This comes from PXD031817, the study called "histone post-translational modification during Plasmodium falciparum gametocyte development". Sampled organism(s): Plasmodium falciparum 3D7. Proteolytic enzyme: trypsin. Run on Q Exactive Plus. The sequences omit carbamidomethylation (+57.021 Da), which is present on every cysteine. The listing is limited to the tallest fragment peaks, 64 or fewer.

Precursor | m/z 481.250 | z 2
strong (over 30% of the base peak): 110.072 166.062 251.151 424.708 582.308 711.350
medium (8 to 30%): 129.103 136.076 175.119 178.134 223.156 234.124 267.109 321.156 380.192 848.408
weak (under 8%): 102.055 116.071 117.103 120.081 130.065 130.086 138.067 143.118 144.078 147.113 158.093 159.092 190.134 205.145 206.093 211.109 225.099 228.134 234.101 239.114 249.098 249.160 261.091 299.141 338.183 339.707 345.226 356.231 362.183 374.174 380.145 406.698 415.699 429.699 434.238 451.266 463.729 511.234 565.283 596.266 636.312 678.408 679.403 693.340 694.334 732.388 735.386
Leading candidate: LHEMLYR [0.99]
Modified residues: none | Elemental formula: C43H68N12O11S | Theoretical neutral mass: 960.4851 Da | Intensity explained: 74% | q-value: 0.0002 | From protein: Plasmodium RESA N-terminal domain-containing protein (PF3D7_1102500, Q8IIX5) | Location: 402-408 | Protein's organism: Plasmodium falciparum | Precursor neutral mass: 960.485 Da | Order not shown by the fragments: none
Identified fragments: y5 711.350 | y6(2+) 424.708 | b2 251.151 | imm(H) 110.072 | y4 582.308 | a2 223.156 | y1 175.119 | internal-HE 267.109 | imm(Y) 136.076 | b3 380.192 | y6 848.408 | y2-NH3 321.156 | y5-H2O 693.340 | y2 338.183 | internal-HE-CO 239.114 | y3 451.266 | y1-NH3 158.093 | internal-HE-H2O 249.098 | internal-EM 261.091 | y3-NH3 434.238 | b4 511.234 | internal-EML 374.174 | b3-H2O 362.183 | y6-H2O(2+) 415.699 | y4-NH3 565.283 | imm(E) 102.055